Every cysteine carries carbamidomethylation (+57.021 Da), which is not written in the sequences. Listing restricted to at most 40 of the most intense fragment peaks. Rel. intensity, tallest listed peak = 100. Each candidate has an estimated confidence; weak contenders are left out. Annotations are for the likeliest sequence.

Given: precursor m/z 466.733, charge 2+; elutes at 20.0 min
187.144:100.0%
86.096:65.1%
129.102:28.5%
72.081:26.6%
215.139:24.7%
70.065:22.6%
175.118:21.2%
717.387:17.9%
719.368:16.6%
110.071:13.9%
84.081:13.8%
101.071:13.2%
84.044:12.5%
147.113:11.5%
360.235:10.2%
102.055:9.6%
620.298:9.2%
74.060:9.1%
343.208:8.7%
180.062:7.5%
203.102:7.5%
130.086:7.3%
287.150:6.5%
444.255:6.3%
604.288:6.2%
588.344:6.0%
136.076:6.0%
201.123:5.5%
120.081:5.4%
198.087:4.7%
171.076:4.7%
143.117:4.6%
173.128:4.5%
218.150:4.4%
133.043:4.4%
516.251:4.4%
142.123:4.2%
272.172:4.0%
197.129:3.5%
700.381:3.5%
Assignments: 175.118 [y1+]; 343.208 [y3+]; 444.255 [y4+]; 604.288 [y5+]; 198.087 [b2-H2O+]; 101.071 [a1+]; 70.065 [P immonium]; 74.060 [T immonium]; 84.044 [Q-NH3 immonium]; 86.096 [L/I immonium]; 133.043 [C(cam) immonium]
Candidates:
1. QSLCTPAR, probability 0.99
Modified residues: only the fixed ones
Elemental formula: C37H65N13O13S
Calculated mass: 931.4546 Da
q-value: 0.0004
Protein: Junctophilin-1 (JPH1, Q9HDC5)
Position in protein: 98-105
Neutral mass: 931.451 Da

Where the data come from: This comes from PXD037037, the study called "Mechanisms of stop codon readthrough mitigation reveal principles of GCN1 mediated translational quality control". The study's record names Caenorhabditis elegans and Homo sapiens. Proteolysis was carried out with trypsin. Instrument: Q Exactive HF (fragmentation by HCD).